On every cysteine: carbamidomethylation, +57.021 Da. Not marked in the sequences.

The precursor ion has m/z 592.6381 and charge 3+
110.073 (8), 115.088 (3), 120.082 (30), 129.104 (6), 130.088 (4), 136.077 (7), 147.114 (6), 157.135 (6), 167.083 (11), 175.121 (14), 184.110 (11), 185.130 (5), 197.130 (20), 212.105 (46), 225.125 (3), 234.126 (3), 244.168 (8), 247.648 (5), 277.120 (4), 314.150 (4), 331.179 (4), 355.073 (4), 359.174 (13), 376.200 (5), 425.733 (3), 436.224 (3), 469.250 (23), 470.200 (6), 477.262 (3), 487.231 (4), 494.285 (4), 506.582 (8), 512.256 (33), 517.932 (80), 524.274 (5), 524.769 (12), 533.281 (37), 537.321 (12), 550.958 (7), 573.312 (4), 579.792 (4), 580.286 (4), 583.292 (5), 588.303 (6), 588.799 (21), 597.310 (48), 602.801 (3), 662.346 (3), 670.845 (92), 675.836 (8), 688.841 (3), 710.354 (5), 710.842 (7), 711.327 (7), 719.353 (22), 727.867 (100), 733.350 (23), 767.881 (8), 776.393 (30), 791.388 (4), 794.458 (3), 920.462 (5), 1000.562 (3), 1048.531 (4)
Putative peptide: (-17.03)-QLPNFQQSVQEYRR
Estimated confidence: 99%
Mods: cyclisation to pyroglutamate on the N-terminus
Molecular formula: C78H118N24O24
Calculated monoisotopic mass: 1774.8751 Da
Intensity explained: 75%
Bonds covered: 10 of 13
Protein match: Zinc phosphodiesterase ELAC protein 2 (ELAC2, Q9BQ52)
Order taken from the database: Q1-L2, Q10-E11, Y12-R13
Matched peaks: 727.867 [y_11++]; 670.845 [y_10++]; 517.932 [y_12+++]; 597.310 [y_9++]; 212.105 [internal-PN]; 533.281 [y_8++]; 120.082 [imm. F]; 776.393 [y_12++]; 469.250 [y_7++]; 719.353 [y_11-NH3++]; 588.799 [y_9-NH3++]; 197.130 [a_2]; 175.121 [y_1]; 359.174 [internal-PNF]; 524.769 [y_8-NH3++]; 184.110 [internal-PN-CO]; 767.881 [y_12-NH3++]; 136.077 [imm. Y]; 588.303 [y_9-H2O++]; 583.292 [b_5]; 247.648 [y_3++]; 524.274 [y_8-H2O++]; 920.462 [y_7-NH3]; 376.200 [y_5++]; 494.285 [y_3]; 1048.531 [y_8-NH3]; 487.231 [internal-PNFQ]; 436.224 [b_4]; 425.733 [y_6++]; 477.262 [y_3-NH3]; 225.125 [b_2]

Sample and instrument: Sample origin: Homo sapiens. The fragmentation method was HCD.